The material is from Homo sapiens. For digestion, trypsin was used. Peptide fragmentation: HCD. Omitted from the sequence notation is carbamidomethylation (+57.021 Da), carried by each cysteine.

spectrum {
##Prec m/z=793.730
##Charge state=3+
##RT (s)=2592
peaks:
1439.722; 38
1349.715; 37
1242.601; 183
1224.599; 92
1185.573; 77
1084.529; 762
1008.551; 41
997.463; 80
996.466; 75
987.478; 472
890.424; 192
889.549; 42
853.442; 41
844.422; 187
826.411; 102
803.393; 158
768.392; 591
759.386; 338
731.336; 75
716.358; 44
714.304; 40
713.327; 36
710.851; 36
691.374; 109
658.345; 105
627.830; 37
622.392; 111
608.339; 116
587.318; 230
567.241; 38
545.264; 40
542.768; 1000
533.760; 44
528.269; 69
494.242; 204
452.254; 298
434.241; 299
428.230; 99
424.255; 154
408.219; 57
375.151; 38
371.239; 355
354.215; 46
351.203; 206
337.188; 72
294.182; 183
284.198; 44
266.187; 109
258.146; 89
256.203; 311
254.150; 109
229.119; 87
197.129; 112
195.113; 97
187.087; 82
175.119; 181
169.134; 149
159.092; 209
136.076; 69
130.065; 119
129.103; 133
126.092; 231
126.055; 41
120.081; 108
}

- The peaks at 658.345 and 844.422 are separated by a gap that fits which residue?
  The observed gap, 186.077, agrees with the residue mass of tryptophan (W), 186.079.

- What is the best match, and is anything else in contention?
  (ac)-KISSEAWPPVGTPPSSESEPVR (firm, 99%)

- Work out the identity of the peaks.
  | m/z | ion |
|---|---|
| 159.09 | W immonium |
| 169.13 | internal PV-CO |
| 175.12 | y1 |
| 195.11 | internal PP |
| 197.13 | internal PV |
| 254.15 | internal PVG |
| 256.20 | a2 |
| 258.15 | internal VGT |
| 266.19 | b2-H2O |
| 284.20 | b2 |
| 294.18 | internal PPV |
| 351.20 | internal PPVG |
| 354.22 | y3-NH3 |
| 371.24 | y3 |
| 375.15 | internal SSEA |
| 452.25 | internal PPVGT |
| 494.24 | y9(2+) |
| 533.76 | y10-H2O(2+) |
| 542.77 | y10(2+) |
| 587.32 | y5 |
| 658.35 | b6 |
| 716.36 | y6 |
| 759.39 | y15-H2O(2+) |
| 768.39 | y15(2+) |
| 803.39 | y7 |
| 826.41 | b7-H2O |
| 844.42 | b7 |
| 890.42 | y8 |
| 987.48 | y9 |
| 996.47 | b19-NH3(2+) |
| 1084.53 | y10 |
| 1185.57 | y11 |
| 1224.60 | y12-H2O |
| 1242.60 | y12 |

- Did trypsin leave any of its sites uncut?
  1, namely after K1.